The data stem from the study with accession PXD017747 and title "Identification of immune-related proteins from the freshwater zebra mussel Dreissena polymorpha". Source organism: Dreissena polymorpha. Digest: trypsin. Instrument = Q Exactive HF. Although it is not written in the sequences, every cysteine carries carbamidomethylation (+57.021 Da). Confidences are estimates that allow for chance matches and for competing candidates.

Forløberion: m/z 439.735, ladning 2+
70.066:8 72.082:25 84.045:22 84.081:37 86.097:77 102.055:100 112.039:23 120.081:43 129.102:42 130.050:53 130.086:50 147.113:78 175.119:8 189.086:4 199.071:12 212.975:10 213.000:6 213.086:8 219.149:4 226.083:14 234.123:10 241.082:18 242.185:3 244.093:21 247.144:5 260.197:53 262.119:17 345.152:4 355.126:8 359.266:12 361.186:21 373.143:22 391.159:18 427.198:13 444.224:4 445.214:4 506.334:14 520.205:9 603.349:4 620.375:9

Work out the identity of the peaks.
y1 147.113; y2 260.197; y3 359.266; y4 506.334; y5 620.375; b4 520.205; y1-H2O 129.102; y1-NH3 130.086; y2-H2O 242.185; y5-NH3 603.349; b2-H2O 241.082; b3-H2O 355.126; a1 102.055; int(FV-CO) 219.149; int(EN-H2O) 226.083; int(NF-CO) 234.123; int(EN) 244.093; int(FV) 247.144; int(NF) 262.119; int(NFV) 361.186; int(ENF) 391.159; Imm-V 72.082; Imm-E-H2O 84.045; Imm-K-NH3 84.081; Imm-L/I 86.097; Imm-F 120.081

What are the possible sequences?
EENFVLK
Est. probability: 0.99

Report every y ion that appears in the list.
y1, y2, y3, y4 and y5.

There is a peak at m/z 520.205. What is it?
m/z 520.205 corresponds to b4, i.e. the first 4 residues (EENF), charge 1+.

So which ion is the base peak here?
At m/z 102.055: a1, corresponding to the first residue (E), charge 1+, minus CO.

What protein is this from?
Mitochondria-eating protein (DPMN_104258, A0A9D4HCR6), residues 14 to 20.